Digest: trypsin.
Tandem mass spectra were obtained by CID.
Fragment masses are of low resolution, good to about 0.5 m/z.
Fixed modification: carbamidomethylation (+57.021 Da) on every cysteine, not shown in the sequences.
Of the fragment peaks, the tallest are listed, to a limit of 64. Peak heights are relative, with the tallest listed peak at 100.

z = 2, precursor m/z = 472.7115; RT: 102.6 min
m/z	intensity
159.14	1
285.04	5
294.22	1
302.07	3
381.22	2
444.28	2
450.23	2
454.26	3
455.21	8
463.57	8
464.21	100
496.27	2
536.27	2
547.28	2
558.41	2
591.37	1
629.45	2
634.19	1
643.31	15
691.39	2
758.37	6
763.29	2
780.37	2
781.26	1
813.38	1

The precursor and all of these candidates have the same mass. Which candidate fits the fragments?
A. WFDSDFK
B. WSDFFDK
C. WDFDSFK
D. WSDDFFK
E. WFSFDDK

It's C: WDFDSFK. Matches (b and y ions) = 4 for A, 2 for B, 6 for C, 2 for D and 1 for E.

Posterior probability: 99%
Assignments: 285.04 -> b2-NH3+; 294.22 -> y2+; 302.07 -> b2+; 381.22 -> y3+; 463.57 -> parent-H2O++; 643.31 -> y5+; 758.37 -> y6+; 780.37 -> b6-H2O+; 781.26 -> b6-H2O+ iso1